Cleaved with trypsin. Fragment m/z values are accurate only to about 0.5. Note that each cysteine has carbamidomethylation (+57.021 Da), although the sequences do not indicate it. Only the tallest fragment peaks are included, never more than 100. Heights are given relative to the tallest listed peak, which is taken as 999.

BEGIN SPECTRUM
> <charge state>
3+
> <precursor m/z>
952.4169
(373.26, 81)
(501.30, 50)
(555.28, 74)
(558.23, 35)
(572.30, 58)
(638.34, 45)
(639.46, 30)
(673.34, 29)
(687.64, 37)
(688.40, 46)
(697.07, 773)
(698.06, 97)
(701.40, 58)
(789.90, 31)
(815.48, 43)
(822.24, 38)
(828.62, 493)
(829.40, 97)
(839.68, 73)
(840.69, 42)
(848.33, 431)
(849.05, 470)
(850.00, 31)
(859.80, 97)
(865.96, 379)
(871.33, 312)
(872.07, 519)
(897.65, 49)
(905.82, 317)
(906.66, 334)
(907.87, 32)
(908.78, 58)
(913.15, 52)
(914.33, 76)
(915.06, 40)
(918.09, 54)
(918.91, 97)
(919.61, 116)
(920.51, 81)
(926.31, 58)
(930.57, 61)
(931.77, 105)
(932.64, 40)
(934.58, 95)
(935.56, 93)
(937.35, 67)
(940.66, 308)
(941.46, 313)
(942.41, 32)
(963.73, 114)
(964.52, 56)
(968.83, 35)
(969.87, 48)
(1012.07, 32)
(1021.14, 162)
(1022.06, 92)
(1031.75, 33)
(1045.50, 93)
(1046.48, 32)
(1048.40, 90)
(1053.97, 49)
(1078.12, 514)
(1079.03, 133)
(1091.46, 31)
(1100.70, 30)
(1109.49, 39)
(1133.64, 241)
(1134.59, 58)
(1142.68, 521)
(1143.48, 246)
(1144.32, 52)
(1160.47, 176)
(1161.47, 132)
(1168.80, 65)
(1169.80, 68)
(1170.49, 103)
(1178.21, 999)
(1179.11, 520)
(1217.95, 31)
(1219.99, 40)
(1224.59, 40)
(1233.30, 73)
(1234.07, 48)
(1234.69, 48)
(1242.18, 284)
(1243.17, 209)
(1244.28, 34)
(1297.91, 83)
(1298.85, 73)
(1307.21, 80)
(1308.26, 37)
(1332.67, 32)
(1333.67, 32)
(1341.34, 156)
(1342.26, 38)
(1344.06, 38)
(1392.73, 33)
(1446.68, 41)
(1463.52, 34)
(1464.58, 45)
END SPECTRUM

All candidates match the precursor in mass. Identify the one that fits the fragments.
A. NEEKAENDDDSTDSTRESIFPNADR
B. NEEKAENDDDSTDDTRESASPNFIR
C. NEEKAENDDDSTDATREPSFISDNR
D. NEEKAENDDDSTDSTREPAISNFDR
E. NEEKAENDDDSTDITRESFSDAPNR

Candidate D. Matches among the b and y ions: 24 for A, 24 for B, 21 for C, 26 for D and 22 for E.

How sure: probable, 90%
Fragment assignments: 373.26 = b(3), 501.30 = b(4), 555.28 = b(5)-NH3, 572.30 = b(5), 638.34 = y(5), 697.07 = y(12)^2, 701.40 = b(6), 815.48 = b(7), 828.62 = y(22)^3, 848.33 = y(15)^2, 905.82 = y(16)^2, 919.61 = y(8), 920.51 = y(8) iso1, 930.57 = b(8), 963.73 = y(17)^2, 1021.14 = y(18)^2, 1045.50 = b(9), 1046.48 = b(9) iso1, 1048.40 = y(9), 1078.12 = y(19)^2, 1109.49 = b(20)^2, 1133.64 = y(20)-H2O^2, 1142.68 = y(20)^2, 1160.47 = b(10), 1161.47 = b(10) iso1, 1178.21 = y(21)^2, 1242.18 = y(22)^2, 1341.34 = b(24)^2, 1392.73 = y(12), 1463.52 = b(13)